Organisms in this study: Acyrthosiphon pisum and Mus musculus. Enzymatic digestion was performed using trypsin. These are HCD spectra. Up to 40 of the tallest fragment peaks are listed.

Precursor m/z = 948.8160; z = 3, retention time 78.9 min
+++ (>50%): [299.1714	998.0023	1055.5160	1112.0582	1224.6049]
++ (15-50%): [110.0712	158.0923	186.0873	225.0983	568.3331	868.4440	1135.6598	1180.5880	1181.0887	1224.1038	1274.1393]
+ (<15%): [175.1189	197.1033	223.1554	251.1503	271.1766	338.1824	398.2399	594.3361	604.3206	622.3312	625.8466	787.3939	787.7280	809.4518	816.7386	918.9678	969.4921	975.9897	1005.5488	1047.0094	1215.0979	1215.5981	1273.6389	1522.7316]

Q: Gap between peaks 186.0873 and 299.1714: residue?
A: gap=113.0841; residue=leucine or isoleucine (L/I); residue mass=113.0841

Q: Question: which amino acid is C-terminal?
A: Arginine, i.e. R.

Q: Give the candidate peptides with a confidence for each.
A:
* NALVSHLDGTTPVC(cam)EDIGRSLLTYGR (99%)

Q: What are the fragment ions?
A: imm(H) 110.0712, a(2) 158.0923, y(1) 175.1189, b(2) 186.0873, int. SH-28 197.1033, int. HL-28 223.1554, int. SH 225.0983, int. HL 251.1503, a(3) 271.1766, b(3) 299.1714, int. SHL 338.1824, b(4) 398.2399, y(10)(2+) 568.3331, a(6) 594.3361, b(6)-18 604.3206, b(6) 622.3312, y(11)(2+) 625.8466, y(7) 809.4518, y(15)(2+) 868.4440, y(16)(2+) 918.9678, y(17)(2+) 969.4921, y(18)(2+) 998.0023, y(9)-17 1005.5488, y(19)-17(2+) 1047.0094, y(19)(2+) 1055.5160, y(20)(2+) 1112.0582, y(10) 1135.6598, y(21)(2+) 1180.5880, y(21)(2+) 13C 1181.0887, y(22)-18(2+) 1215.0979, y(22)-17(2+) 1215.5981, y(22)(2+) 1224.1038, y(22)(2+) 13C 1224.6049, y(23)(2+) 1273.6389, y(23)(2+) 13C 1274.1393, y(13)-17 1522.7316

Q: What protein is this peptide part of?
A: Cytochrome b-c1 complex subunit 1, mitochondrial (Uqcrc1, Q9CZ13, Mus musculus), residues 397 to 422.

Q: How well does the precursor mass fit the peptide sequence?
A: The m/z calculates to 948.8151, so the error is +0.9 ppm.

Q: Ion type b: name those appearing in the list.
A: b2, b3, b4 and b6.